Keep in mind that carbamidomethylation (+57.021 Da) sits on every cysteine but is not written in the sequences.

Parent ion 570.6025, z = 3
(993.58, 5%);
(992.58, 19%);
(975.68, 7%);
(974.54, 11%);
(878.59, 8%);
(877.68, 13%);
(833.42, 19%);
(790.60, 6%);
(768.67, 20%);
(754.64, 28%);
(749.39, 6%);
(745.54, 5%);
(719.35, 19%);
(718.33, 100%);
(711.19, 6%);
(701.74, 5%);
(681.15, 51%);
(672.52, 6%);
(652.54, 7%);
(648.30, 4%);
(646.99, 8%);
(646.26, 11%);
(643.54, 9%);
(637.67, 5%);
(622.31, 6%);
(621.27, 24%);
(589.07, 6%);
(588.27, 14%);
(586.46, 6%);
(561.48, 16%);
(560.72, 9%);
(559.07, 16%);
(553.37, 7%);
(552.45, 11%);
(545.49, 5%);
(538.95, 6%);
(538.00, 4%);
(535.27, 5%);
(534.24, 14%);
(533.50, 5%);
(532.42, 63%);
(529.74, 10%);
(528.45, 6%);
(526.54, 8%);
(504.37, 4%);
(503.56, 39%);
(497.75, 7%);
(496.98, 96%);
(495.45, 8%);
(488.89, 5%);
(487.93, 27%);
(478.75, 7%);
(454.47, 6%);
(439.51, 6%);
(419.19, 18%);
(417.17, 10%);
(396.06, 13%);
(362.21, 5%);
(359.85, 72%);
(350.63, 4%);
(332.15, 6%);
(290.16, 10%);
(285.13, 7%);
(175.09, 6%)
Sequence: DSFGKLTKDPSDEDR - 99%
Modified residues: none | Formula: C71H112N20O29 | Theoretical neutral mass: 1708.7904 Da | Taxon: Bacillus subtilis | Observed mass: 1708.786 Da
Identified fragments: {"290.16": "y2 +DR", "419.19": "y3 +E", "534.24": "y4 +D", "621.27": "y5 +S", "718.33": "y6 +P", "359.85": "y6(2+)", "833.42": "y7 +D", "417.17": "y7(2+)", "588.27": "y10(2+) +LTK", "652.54": "y11(2+) +K", "681.15": "y12(2+) +G", "754.64": "y13(2+) +F", "503.56": "y13(3+)", "648.30": "b6", "749.39": "b7 +T", "439.51": "b8(2+) +K", "992.58": "b9 +D", "496.98": "b9(2+)", "545.49": "b10(2+) +P", "646.26": "b12(2+) +SD", "768.67": "b14(2+) +ED", "643.54": "y11-H2O(2+)", "332.15": "b3-H2O", "974.54": "b9-H2O", "487.93": "b9-H2O(2+)", "622.31": "y5 13C", "719.35": "y6 13C", "975.68": "b9-H2O 13C", "993.58": "b9 13C"}

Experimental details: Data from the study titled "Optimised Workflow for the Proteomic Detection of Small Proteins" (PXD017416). This one is from Bacillus subtilis subsp. subtilis str. 168. Proteins were subjected to digestion with trypsin. Fragmentation technique: CID. MS2 resolution: low (0.5 m/z tolerance).